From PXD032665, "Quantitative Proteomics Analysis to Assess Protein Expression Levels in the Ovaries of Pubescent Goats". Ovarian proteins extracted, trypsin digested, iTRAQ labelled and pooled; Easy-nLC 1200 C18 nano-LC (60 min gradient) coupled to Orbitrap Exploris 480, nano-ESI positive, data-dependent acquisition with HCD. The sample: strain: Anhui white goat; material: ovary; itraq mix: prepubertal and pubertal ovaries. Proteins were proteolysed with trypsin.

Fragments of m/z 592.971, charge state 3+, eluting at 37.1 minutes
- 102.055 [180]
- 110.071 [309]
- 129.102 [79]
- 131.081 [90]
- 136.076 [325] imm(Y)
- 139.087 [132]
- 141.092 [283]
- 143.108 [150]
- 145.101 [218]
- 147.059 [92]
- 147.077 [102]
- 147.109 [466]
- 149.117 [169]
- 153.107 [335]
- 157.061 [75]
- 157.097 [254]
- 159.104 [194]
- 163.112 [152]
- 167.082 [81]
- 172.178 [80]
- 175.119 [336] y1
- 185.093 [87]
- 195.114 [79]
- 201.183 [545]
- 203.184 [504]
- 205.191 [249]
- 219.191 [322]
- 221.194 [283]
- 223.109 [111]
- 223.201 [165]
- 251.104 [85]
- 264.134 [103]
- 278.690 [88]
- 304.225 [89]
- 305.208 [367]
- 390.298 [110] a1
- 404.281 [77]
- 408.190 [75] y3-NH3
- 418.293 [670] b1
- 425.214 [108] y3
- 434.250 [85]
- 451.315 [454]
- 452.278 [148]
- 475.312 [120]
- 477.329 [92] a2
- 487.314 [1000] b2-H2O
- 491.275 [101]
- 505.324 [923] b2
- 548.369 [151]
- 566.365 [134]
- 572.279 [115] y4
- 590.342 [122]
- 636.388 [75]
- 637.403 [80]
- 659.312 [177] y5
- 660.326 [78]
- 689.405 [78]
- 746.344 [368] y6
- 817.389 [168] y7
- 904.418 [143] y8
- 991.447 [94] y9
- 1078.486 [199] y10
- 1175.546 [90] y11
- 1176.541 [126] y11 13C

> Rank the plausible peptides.
(itraq8)-LSPPSSSASSFSYR, probability 99%